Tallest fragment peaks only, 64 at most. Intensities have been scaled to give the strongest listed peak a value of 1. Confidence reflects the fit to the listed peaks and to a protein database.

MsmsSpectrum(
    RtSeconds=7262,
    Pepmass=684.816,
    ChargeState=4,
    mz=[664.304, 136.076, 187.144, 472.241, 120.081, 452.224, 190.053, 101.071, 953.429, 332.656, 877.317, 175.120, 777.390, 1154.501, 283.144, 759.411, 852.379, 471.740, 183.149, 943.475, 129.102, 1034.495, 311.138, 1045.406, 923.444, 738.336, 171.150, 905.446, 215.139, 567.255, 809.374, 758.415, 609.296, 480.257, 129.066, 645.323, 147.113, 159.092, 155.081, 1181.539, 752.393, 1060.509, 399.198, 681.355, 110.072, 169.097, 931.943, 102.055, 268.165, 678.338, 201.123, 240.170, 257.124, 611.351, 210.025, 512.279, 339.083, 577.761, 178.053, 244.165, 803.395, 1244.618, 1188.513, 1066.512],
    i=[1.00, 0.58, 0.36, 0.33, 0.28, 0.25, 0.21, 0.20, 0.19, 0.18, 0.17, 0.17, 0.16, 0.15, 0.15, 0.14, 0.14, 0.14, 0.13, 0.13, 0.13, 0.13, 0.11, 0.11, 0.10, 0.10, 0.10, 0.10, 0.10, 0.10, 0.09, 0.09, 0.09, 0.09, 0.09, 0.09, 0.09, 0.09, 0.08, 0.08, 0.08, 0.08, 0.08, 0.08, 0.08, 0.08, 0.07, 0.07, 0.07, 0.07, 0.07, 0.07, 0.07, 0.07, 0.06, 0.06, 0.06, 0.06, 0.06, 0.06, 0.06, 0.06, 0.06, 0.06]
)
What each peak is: 101.071 -> immonium Q; 102.055 -> immonium E; 120.081 -> immonium F; 129.066 -> AG internal; 136.076 -> immonium Y; 155.081 -> GP internal; 169.097 -> PA internal; 175.120 -> y1; 268.165 -> PAV internal; 283.144 -> a2; 311.138 -> b2; 332.656 -> y5^2; 452.224 -> y3; 567.255 -> y4; 664.304 -> y5; 777.390 -> y6; 877.317 -> b6; 905.446 -> y7; 1034.495 -> y8; 1045.406 -> b8; 1244.618 -> y10
Peptide: YFYDQC[+57.0215]PAVAGYGPIEQLPDYNR
Conf.: confident
Competing matches: none close
PTMs: carbamidomethylation on C6; Formula: C125H174N30O38S; Calculated mass: 2735.2326 Da; Intensity explained: 48%; Backbone bonds with an ion: 11 of 22; From protein: Cytochrome b-c1 complex subunit 1, mitochondrial (Uqcrc1, Q9CZ13); Protein's organism: Mus musculus; Precursor neutral mass: 2735.235 Da; Residues the ladder does not order: Y1-F2, Y3-C6, P7-A8, V9-G13, P14-I15, Y21-N22

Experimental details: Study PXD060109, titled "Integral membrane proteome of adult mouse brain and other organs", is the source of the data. Sample origin: Mus musculus. Recorded for this sample: genotype: wild type; material: kidney; extract: integral membrane fraction (carbonate-extracted); time: adult. The peptides come from proteins digested with trypsin.